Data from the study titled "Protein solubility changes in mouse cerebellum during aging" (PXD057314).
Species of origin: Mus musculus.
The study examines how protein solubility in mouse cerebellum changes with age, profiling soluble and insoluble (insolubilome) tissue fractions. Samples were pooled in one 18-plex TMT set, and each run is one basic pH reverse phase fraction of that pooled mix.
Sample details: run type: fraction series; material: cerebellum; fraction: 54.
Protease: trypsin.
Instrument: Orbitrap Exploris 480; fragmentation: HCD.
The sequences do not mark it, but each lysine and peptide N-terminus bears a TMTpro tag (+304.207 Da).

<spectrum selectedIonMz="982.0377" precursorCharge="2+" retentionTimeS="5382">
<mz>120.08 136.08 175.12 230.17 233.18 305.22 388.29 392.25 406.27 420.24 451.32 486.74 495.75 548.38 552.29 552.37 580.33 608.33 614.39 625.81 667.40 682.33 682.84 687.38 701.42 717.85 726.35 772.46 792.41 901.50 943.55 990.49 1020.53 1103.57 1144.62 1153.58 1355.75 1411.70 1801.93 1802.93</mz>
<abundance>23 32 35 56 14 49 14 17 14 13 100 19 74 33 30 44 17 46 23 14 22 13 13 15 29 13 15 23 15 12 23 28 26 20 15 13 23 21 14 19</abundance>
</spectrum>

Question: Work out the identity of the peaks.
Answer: {"y1 +K": 451.32, "y2 +T": 552.37, "y3 +D": 667.40, "y5 +YL": 943.55, "y9": 1355.75, "b1 +S": 392.25, "b3 +SE": 608.33, "b5 +PS": 792.41, "b7 +ID": 1020.53, "b10 +YLD": 1411.70, "a3": 580.33, "Imm-Y": 136.08, "cleaved tag": 305.22}

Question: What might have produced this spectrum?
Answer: {"SSEPSIDYLDTK": "99%"}

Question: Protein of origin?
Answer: Rho GTPase-activating protein 20 (Arhgap20, Q6IFT4), residues 703 to 714.

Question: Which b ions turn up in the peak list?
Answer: b1, b3, b5, b7 and b10.